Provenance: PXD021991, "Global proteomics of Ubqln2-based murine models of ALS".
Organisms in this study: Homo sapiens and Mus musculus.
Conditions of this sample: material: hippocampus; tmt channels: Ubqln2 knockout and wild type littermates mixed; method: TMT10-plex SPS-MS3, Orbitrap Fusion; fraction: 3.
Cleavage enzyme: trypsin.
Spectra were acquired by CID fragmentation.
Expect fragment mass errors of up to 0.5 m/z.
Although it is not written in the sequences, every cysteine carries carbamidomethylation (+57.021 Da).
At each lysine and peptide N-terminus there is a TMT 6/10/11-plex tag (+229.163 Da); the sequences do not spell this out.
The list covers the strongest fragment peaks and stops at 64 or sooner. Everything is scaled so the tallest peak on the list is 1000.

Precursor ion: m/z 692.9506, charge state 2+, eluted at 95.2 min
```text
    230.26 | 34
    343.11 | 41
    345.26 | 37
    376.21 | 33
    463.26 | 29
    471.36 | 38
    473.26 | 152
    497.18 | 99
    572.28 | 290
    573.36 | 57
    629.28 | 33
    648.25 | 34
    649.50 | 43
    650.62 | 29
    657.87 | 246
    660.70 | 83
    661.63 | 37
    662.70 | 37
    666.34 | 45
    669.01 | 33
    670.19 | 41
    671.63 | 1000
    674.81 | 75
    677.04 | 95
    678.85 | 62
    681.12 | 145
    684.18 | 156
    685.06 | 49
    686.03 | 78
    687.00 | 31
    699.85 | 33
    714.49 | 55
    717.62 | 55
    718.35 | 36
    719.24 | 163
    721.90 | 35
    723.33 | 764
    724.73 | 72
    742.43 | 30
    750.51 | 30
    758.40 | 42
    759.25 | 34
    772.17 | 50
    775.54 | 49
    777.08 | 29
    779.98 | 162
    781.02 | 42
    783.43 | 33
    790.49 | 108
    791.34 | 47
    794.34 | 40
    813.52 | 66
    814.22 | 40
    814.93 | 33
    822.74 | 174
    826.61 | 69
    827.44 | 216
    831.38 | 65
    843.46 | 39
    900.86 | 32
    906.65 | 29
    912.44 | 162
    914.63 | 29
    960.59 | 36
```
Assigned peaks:
| m/z | ion |
|---|---|
| 376.21 | y1 +K |
| 473.26 | y2 +P |
| 572.28 | y3 +V |
| 671.63 | y4 +V |
| 742.43 | y5 +A |
| 843.46 | y6 +T |
| 914.63 | y7 +A |
| 343.11 | b1 +L |
| 471.36 | b2 +Q |
| 714.49 | b5 +ATA |
| 813.52 | b6 +V |
| 912.44 | b7 +V |
| 684.18 | parent-18^2 |
| 573.36 | y3 isotope |
Putative IDs:
- LQATAVVPK (confidence 99%)
Modified residues: only the fixed ones; Molecular formula: C58[13C]8H115N13[15N]2O16; Calculated mass: 1383.8855 Da; Matched intensity: 35%; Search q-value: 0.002; Protein match: Amyloid beta precursor protein binding family B member 1 (Apbb1, Q9QXJ1); Position in protein: 40-48